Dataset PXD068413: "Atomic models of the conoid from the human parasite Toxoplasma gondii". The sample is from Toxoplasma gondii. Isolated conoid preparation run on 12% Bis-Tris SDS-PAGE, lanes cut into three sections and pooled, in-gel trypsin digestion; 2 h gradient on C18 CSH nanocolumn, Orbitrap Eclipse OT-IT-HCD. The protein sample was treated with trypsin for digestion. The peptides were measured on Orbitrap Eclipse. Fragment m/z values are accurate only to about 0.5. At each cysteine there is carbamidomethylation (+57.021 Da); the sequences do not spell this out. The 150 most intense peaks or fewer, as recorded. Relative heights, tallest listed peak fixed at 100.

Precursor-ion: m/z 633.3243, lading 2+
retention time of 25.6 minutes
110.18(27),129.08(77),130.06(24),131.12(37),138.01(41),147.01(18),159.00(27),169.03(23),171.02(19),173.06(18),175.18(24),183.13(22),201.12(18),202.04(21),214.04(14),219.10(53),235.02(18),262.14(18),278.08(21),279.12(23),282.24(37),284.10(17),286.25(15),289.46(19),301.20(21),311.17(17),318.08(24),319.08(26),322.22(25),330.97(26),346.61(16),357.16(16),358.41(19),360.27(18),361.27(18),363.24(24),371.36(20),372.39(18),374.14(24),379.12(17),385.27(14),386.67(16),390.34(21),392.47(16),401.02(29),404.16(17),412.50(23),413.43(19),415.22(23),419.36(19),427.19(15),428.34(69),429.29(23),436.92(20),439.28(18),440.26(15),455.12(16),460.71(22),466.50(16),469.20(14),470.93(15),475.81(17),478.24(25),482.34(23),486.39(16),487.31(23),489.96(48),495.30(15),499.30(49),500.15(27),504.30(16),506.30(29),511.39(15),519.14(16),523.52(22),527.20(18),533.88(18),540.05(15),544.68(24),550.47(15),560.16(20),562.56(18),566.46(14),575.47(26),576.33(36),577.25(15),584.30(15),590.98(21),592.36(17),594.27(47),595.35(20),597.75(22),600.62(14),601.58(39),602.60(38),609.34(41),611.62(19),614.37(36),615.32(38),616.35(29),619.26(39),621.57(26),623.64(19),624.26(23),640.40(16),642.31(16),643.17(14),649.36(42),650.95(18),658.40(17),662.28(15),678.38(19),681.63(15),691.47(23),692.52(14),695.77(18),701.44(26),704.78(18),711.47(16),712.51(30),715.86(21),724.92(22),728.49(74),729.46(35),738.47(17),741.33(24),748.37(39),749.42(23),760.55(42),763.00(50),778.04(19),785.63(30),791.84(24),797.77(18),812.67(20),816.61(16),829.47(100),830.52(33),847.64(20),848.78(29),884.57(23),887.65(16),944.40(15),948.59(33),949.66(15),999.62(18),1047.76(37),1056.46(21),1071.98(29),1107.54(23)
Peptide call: AM(ox)VTVVSSGVDGK (98%)
Modified residues: oxidation on M2 | Formula: C52H92N14O20S | Calculated mass: 1264.6333 Da | Matched intensity: 12% | Bonds covered: 7 of 12 | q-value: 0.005 | Neutral mass: 1264.634 Da
Matched peaks: 129.08 y1-H2O, 147.01 y1, 201.12 b2-H2O, 219.10 b2, 318.08 b3, 319.08 y3, 419.36 b4, 624.26 precursor-H2O^2+, 649.36 y7, 748.37 y8, 749.42 y8 isotope, 948.59 y10, 949.66 y10 isotope, 1047.76 y11